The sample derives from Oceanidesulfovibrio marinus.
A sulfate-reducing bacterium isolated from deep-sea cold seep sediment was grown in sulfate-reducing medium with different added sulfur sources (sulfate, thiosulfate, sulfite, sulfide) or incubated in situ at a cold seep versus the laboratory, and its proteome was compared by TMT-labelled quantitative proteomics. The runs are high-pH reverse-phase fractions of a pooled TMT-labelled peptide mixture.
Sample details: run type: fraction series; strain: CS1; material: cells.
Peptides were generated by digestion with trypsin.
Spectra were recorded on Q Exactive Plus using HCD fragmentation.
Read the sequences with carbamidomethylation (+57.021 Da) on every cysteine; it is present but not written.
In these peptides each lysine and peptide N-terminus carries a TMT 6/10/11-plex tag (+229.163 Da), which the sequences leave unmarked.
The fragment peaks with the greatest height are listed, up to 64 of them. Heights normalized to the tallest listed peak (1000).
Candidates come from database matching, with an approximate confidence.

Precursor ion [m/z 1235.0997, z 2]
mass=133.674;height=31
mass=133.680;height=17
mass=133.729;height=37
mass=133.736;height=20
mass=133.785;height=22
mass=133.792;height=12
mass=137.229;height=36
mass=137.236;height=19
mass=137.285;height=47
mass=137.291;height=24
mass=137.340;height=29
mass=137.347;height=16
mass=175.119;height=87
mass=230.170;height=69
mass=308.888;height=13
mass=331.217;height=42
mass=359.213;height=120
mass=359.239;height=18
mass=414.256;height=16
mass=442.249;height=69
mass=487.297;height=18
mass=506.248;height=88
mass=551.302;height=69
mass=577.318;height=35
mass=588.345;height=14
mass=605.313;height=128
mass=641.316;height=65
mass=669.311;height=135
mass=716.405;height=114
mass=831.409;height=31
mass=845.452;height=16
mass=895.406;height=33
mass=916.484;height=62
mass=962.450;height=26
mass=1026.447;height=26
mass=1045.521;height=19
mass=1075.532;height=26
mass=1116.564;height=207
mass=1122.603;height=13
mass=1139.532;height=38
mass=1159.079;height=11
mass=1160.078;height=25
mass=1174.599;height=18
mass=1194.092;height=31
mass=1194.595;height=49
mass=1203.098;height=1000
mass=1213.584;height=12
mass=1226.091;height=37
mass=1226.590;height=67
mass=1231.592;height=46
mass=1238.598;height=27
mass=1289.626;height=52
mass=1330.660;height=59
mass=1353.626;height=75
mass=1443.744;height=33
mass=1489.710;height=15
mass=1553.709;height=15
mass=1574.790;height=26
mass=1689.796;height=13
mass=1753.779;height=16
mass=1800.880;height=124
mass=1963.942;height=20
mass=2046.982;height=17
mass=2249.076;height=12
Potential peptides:
1. EM[Oxidation]YPEMIVDAEAEGATQALR, probability 99%
Chemical formula: C102[13C]4H170N25[15N]O37S2
Calculated mass: 2468.1766 Da
Backbone bonds with an ion: 16 of 19
Neutral mass: 2468.185 Da
Residues the ladder does not order: P4-E5, G14-A15, A18-L19
Fragment assignments: 175.119 [y(1)]; 230.170 [whole tag]; 331.217 [a(1)]; 359.213 [b(1)]; 359.239 [y(3)]; 442.249 [b(2)-CH4SO]; 487.297 [y(4)]; 506.248 [b(2)]; 588.345 [y(5)]; 605.313 [b(3)-CH4SO]; 641.316 [a(3)]; 669.311 [b(3)]; 716.405 [y(7)]; 831.409 [b(5)-CH4SO]; 845.452 [y(8)]; 895.406 [b(5)]; 916.484 [y(9)]; 962.450 [b(6)-CH4SO]; 1026.447 [b(6)]; 1045.521 [y(10)]; 1075.532 [b(7)-CH4SO]; 1116.564 [y(11)]; 1139.532 [b(7)]; 1174.599 [b(8)-CH4SO]; 1203.098 [p-CH4SO(2+)]; 1213.584 [y(12)-H2O]; 1226.091 [p-H2O(2+)]; 1226.590 [p-NH3(2+)]; 1231.592 [y(12)]; 1238.598 [b(8)]; 1289.626 [b(9)-CH4SO]; 1330.660 [y(13)]; 1353.626 [b(9)]; 1443.744 [y(14)]; 1489.710 [b(11)-CH4SO]; 1553.709 [b(11)]; 1574.790 [y(15)]; 1689.796 [b(13)-CH4SO]; 1753.779 [b(13)]; 1800.880 [y(17)]; 1963.942 [y(18)]; 2046.982 [y(19)-CH4SO]